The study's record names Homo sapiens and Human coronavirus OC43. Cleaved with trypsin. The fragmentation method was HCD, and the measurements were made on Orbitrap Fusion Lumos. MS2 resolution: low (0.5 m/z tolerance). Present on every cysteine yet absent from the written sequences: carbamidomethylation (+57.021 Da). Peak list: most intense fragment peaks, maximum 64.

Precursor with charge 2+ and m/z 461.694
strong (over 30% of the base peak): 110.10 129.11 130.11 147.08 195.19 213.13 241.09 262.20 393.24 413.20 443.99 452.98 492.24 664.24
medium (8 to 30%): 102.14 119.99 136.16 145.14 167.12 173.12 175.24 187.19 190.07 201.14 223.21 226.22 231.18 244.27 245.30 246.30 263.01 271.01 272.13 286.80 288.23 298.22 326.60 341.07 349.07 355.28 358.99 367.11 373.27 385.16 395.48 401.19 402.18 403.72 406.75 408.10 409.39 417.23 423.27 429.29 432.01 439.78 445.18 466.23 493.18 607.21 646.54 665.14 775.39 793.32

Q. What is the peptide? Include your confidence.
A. EEGDVMDK
Probability: 99%

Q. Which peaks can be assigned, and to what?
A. 102.14: a1 | 129.11: y1-H2O | 147.08: y1 | 231.18: a2 | 241.09: b2-H2O | 262.20: y2 | 288.23: a3 | 298.22: b3-H2O | 393.24: y3 | 413.20: b4-H2O | 452.98: p-H2O^2 | 492.24: y4 | 493.18: y4 iso1 | 607.21: y5 | 664.24: y6 | 665.14: y6 iso1 | 793.32: y7

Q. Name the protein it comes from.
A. Pumilio homolog 1 (PUM1, Q14671, Homo sapiens), residues 271 to 278.

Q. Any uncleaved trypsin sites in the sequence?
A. None were missed.